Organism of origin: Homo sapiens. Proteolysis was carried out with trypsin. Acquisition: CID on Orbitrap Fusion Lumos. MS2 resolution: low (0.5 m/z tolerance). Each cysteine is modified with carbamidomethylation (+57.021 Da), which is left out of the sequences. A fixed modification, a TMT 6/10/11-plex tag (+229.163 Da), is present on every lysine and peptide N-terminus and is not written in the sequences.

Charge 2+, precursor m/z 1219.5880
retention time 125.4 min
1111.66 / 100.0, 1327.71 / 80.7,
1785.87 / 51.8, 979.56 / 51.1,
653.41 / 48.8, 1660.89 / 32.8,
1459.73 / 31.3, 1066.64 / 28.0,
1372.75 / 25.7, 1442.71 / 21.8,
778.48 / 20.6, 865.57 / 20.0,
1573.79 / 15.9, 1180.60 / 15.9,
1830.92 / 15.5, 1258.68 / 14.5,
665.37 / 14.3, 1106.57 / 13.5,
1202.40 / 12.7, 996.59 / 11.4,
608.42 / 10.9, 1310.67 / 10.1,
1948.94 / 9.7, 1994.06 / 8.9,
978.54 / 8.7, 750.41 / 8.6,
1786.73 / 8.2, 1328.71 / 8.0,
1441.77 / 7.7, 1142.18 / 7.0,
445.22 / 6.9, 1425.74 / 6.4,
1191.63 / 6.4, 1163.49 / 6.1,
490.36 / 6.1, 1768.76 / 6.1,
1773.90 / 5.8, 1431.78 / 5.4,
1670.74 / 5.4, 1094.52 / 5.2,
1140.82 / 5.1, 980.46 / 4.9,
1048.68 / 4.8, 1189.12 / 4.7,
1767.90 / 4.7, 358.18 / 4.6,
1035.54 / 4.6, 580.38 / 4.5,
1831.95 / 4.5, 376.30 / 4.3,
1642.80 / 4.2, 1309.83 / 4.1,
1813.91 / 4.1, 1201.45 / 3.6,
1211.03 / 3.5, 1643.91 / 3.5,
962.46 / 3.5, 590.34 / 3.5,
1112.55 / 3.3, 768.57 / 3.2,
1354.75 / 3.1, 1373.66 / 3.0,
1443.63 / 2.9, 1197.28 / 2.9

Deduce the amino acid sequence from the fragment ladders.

The neutral mass calculated from the precursor m/z 1219.5880 and charge 2+ is 2437.161 Da.

y series, reading in from the C-terminus, initial value water plus a proton (19.018):
y1 376.30: +357.28 = K(+229.16)
y2 490.36: +114.06 = N
y3 653.41: +163.05 = Y
y4 768.57: +115.16 = D
y6 979.56: +210.99 = a gap that could be N + P
y7 1066.64: +87.08 = S
y8 1180.60: +113.96 = N
y9 1327.71: +147.11 = F
y10 1442.71: +115.00 = D
y11 1573.79: +131.08 = M
y12 1660.89: +87.10 = S
y13 1773.90: +113.01 = L/I
y14 1830.92: +57.02 = G
y15 1994.06: +163.14 = Y
Last y -> MH+ (whole peptide): 444.11 = a gap that could be N + T, or Q + S, after taking off the terminal +229.16

b ladder, read from the N-terminal end, beginning with a proton (1.007):
b1 358.18: +357.17 = Q with the terminal +229.16
b2 445.22: +87.04 = S
b3 608.42: +163.20 = Y
b4 665.37: +56.95 = G
b5 778.48: +113.11 = L/I
b6 865.57: +87.09 = S
b7 996.59: +131.02 = M
b8 1111.66: +115.07 = D
b9 1258.68: +147.02 = F
b10 1372.75: +114.07 = N
b11 1459.73: +86.98 = S
b13 1670.74: +211.01 = a gap that could be N + P
b14 1785.87: +115.13 = D
b15 1948.94: +163.07 = Y
Last b -> MH+ - H2O (whole peptide): 471.22 = a gap that could be K(+229.16) + N

Reading, N- to C-terminus: QSYGLSMDFNS<211.01>DYNK (unresolved stretches are given as masses). L stands for leucine or isoleucine, which have the same mass.

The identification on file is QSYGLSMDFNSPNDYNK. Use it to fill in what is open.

Gap 211.01 -> PN (211.096)
Total: 2437.163 Da calculated, 2437.161 Da from the precursor.

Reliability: confident, 99%
Peak annotations: y1 (376.30), y2 (490.36), y3 (653.41), y4 (768.57), y6 (979.56), y7 (1066.64), y8 (1180.60), y9 (1327.71), y10 (1442.71), y11 (1573.79), y12 (1660.89), y13 (1773.90), y14 (1830.92), y15 (1994.06), b1 (358.18), b2 (445.22), b3 (608.42), b4 (665.37), b5 (778.48), b6 (865.57), b7 (996.59), b8 (1111.66), b9 (1258.68), b10 (1372.75), b11 (1459.73), b13 (1670.74), b14 (1785.87), b15 (1948.94), y6-17 (962.46), y7-18 (1048.68), y9-18 (1309.83), y9-17 (1310.67), y10-17 (1425.74), y14-17 (1813.91), b3-18 (590.34), b7-18 (978.54), b8-17 (1094.52), b10-18 (1354.75), b11-18 (1441.77), b14-18 (1767.90), b14-17 (1768.76), a3 (580.38), a11 (1431.78), a5 or y4-18 (750.41), y6 M+1 (980.46), b8 M+1 (1112.55), y9 M+1 (1328.71), b10 M+1 (1373.66), y10 M+1 (1443.63), b14 M+1 (1786.73), y14 M+1 (1831.95)